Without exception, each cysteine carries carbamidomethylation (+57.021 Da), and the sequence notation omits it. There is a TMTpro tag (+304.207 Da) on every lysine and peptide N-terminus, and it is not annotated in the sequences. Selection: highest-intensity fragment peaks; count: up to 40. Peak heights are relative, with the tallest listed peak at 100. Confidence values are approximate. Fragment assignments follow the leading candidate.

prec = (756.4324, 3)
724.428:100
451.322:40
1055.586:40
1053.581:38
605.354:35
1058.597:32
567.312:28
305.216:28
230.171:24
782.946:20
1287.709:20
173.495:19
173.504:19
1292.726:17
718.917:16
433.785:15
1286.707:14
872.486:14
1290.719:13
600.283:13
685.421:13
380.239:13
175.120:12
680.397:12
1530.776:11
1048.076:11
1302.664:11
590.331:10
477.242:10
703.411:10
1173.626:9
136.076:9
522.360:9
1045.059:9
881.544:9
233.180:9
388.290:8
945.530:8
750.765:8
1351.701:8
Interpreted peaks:
ion	m/z
y1 +R	175.120
y4 +SSQ	477.242
y5 +L	590.331
y6 +L	703.411
y9 +LNQ	1058.597
y10 +D	1173.626
y11 +E	1302.664
y13 +EV	1530.776
b2²⁺ +KE	433.785
b5²⁺ +VED	605.354
b7²⁺ +LN	718.917
b8²⁺ +Q	782.946
precursor-NH3³⁺	750.765
cleaved tag	305.216
Possible peptides: {"KEVEDLNQLLSSQR": "confident"}
Molecular formula: C85[13C]14H169N23[15N]4O32
Mass error: -1.1 ppm
Cleavages seen: 10 of 13
Source protein: Centrosomal protein of 55 kDa (Cep55, Q8BT07)
Location: 273-286
Measured neutral mass: 2266.275 Da
Residues the ladder does not order: L6-N7, S11-Q13

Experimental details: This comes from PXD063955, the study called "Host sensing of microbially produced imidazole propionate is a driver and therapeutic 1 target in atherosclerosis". The sample was taken from Mus musculus. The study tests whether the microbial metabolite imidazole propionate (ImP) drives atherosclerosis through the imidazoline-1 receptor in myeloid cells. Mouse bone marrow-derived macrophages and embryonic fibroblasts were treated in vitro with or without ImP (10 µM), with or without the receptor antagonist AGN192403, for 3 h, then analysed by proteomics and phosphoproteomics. Cells lysed in 2% SDS/TCEP buffer with protease and phosphatase inhibitors, boiled, clarified; protein digested and analysed by LC-MS/MS on an Orbitrap Fusion, likely isobaric-labelled multiplexes with peptide fractions. Peptides were generated by digestion with trypsin. Fragment spectra were generated by HCD and measured on Orbitrap Fusion.